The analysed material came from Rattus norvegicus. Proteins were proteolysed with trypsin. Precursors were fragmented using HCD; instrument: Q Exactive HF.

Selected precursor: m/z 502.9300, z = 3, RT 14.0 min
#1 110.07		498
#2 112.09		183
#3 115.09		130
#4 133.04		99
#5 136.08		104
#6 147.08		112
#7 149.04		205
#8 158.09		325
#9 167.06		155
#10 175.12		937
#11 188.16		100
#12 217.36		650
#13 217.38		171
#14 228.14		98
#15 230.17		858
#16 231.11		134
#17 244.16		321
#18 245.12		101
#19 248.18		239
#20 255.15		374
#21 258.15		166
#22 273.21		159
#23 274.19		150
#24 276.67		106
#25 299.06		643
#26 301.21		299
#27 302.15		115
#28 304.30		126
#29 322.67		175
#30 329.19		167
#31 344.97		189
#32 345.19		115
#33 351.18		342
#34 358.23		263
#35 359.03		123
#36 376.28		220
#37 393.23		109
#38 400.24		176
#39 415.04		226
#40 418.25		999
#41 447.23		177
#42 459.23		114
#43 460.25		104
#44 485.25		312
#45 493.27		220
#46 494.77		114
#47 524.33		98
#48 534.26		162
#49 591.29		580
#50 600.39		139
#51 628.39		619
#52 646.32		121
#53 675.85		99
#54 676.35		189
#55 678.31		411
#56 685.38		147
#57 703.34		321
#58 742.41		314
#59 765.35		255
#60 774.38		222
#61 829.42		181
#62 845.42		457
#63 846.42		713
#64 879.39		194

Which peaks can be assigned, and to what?
  175.12 y1+
  447.23 y4+
  534.26 y5+
  591.29 y6+
  678.31 y7+
  765.35 y8+
  879.39 y9+
  418.25 b2+
  628.39 b4+
  158.09 y1-NH3+
  400.24 b2-H2O+
  600.39 a4+
  112.09 R-NH3 immonium
  230.17 tag ion

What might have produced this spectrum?
(tmt)-TSPLNSSGSSQGR
Confidence: high

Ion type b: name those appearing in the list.
b2 and b4.

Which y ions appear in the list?
y1, y4, y5, y6, y7, y8 and y9.

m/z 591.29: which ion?
The ion y6+ accounts for m/z 591.29: the last 6 residues (GSSQGR), charge 1+.